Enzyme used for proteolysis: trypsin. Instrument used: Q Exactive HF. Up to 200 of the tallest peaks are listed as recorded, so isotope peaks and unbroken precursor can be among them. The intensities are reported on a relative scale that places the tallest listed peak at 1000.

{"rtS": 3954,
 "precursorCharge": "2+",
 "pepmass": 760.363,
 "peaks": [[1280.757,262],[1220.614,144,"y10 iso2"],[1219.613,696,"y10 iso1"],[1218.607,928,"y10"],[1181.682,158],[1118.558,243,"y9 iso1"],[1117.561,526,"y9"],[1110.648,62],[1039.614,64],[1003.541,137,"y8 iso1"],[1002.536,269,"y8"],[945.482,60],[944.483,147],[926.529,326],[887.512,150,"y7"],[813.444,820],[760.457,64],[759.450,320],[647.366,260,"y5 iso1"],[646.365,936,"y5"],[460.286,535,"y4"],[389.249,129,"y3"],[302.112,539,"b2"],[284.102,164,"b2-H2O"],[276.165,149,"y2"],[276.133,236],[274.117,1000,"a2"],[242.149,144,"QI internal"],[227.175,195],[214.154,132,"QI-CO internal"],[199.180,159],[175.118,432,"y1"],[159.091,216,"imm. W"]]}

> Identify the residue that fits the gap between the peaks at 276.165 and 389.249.
The two peaks differ by 113.084; this matches leucine or isoleucine (L/I), residue mass 113.084.

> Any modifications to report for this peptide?
Negative.

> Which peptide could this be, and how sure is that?
DWTDDQIWALTR - very strong

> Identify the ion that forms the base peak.
The annotation at m/z 274.117 is a2, which stands for the first 2 residues (DW), charge 1+, minus CO.

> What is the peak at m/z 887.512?
You are looking at y7 at m/z 887.512, which corresponds to the last 7 residues (QIWALTR), charge 1+.

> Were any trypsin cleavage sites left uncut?
No missed cleavages.

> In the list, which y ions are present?
y1, y2, y3, y4, y5, y7, y8, y9 and y10.